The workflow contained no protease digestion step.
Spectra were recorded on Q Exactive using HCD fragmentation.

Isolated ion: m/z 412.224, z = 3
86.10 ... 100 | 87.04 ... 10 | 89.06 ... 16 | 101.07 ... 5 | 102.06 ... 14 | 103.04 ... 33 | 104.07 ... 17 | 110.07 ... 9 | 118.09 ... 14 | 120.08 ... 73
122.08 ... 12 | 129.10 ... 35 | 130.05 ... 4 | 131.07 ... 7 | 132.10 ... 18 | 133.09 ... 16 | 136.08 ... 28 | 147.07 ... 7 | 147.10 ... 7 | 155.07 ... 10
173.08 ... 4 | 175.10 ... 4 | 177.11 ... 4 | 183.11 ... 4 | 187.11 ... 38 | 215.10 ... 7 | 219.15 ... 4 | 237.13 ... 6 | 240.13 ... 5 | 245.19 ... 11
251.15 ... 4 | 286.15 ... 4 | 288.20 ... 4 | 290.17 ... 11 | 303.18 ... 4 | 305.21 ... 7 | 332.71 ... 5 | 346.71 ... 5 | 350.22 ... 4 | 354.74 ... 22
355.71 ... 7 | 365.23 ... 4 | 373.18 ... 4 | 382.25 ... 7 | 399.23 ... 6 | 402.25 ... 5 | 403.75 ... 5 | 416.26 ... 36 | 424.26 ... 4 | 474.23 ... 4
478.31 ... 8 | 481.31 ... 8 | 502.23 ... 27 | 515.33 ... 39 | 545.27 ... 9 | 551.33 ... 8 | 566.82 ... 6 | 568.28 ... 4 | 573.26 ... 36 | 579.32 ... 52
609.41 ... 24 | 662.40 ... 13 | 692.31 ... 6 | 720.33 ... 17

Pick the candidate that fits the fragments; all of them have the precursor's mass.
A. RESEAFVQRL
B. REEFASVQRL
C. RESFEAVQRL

Which one? A, RESEAFVQRL.

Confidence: 0.99
Peaks accounted for: 86.10 [imm(L/I)], 101.07 [imm(Q)], 102.06 [imm(E)], 120.08 [imm(F)], 132.10 [y1], 286.15 [b2], 288.20 [y2], 373.18 [b3], 399.23 [y3-NH3], 416.26 [y3], 474.23 [a4], 502.23 [b4], 515.33 [y4], 545.27 [a5], 573.26 [b5], 662.40 [y5], 720.33 [b6]